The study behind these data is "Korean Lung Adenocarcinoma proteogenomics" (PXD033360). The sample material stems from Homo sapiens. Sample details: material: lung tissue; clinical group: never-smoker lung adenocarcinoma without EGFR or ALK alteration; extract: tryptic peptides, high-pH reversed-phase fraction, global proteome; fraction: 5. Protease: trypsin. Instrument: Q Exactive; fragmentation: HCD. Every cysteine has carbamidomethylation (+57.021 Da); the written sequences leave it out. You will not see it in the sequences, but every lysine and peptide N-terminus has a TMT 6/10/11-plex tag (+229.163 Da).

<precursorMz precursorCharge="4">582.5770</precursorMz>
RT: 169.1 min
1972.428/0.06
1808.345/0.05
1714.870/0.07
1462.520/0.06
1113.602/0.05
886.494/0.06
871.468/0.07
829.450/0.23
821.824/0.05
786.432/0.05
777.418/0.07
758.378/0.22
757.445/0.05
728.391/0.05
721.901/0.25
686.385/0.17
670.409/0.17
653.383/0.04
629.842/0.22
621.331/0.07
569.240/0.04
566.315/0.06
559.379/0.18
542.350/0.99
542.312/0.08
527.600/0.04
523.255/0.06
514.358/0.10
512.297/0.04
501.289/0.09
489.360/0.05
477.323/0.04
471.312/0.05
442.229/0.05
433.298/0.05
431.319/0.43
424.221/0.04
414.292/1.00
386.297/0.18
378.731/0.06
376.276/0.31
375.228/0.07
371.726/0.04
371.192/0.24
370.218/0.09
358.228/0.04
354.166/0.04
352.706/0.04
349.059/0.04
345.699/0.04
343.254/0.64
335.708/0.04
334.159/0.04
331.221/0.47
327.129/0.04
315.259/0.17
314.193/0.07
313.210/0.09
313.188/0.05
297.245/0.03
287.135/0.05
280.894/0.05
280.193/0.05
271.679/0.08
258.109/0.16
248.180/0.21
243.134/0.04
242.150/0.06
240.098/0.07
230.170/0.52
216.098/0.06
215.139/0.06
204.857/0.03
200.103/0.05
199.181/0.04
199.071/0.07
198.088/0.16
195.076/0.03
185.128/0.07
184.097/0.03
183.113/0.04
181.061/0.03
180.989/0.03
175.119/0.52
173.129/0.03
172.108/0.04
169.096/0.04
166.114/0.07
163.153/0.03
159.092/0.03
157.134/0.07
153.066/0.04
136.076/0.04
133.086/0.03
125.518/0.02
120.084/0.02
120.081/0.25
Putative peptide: LAQQSQALQELISELDRR - secure
Modifications: only the fixed ones; Formula: C96[13C]4H172N29[15N]O33; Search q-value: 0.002; Measured neutral mass: 2326.279 Da
Peaks accounted for:
- b2, 414.292
- b3, 542.350
- b1, 343.254
- cleaved tag, 230.170
- y1, 175.119
- y2, 331.221
- y12^2, 721.901
- int. LQE, 371.192
- y14^2, 829.450
- y10^2, 629.842
- y6-17, 758.378
- a2, 386.297
- b4, 670.409
- a1, 315.259
- y11^2, 686.385
- int. QS-18, 198.088
- int. QE, 258.109
- a3, 514.358
- y8^2, 501.289
- y2-18, 313.210
- y10-17^2, 621.331
- y7-17, 871.468
- y2^2, 166.114
- y13-17^2, 777.418
- int. AL, 185.128
- int. QE-18, 240.098
- y2-17, 314.193
- int. AL-28, 157.134
- int. LQ, 242.150
- int. QS, 216.098
- int. EL-28, 215.139
- int. QAL, 313.188
- int. SQA, 287.135
- b5, 757.445
- int. ALQE, 442.229
- int. AQ, 200.103
- b4-17, 653.383
- int. EL, 243.134
- int. AQ-28, 172.108